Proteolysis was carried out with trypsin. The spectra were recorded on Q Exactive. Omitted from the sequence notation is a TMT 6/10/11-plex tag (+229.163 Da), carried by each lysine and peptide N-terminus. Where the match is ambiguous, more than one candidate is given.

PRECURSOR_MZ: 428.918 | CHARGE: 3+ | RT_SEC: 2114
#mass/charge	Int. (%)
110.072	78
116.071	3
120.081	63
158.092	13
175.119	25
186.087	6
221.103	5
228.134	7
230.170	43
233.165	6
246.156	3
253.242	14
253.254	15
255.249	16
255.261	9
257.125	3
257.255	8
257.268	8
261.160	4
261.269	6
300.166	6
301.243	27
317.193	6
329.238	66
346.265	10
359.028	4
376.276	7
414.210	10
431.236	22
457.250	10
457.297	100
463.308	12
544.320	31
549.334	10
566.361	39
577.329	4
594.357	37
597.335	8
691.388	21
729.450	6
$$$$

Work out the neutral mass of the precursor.
The calculation (m/z − 1.00728) × 3 returns 1283.732 Da.

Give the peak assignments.
110.072  H immonium
120.081  F immonium
158.092  y1-NH3
175.119  y1
186.087  int. NA
228.134  int. LN
230.170  tag ion
233.165  int. FL-CO
246.156  y2
257.125  int. NAA
261.160  int. FL
300.166  y3-NH3
301.243  a1
317.193  y3
329.238  b1
414.210  y4-NH3
431.236  y4
457.297  b2
544.320  y5
566.361  a3
577.329  b3-NH3
594.357  b3
691.388  y6

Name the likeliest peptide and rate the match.
  VQHFLNAAR	0.99

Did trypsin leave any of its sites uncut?
No missed cleavages.